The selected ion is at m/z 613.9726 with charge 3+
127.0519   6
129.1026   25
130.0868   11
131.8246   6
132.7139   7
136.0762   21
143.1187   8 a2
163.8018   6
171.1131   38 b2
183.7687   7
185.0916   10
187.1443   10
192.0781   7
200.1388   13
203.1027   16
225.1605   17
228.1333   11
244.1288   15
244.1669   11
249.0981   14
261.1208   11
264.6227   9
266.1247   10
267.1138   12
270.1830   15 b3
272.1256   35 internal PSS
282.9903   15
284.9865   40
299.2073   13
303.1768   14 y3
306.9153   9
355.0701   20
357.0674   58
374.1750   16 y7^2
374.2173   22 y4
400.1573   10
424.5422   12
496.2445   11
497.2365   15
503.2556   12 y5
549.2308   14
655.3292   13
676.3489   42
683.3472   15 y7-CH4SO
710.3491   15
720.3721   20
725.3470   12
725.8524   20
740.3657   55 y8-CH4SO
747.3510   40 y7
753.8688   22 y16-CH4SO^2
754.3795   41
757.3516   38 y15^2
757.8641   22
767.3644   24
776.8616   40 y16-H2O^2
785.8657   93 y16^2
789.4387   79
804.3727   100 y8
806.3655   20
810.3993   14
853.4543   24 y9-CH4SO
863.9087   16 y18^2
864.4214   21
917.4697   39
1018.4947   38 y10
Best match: IGVGPSSSHTIGPM[+15.9949]EAGAR 99%
Elemental formula: C76H126N24O27S; Precursor error: +0.8 ppm; Matched intensity: 43%; Protein match: L-serine dehydratase (sdaA, P56072); Location: 12-30; Protein's organism: Helicobacter pylori

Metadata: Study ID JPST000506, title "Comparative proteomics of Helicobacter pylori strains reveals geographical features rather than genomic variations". Conditions of this sample: organism: Helicobacter pylori. Protein cleavage by trypsin.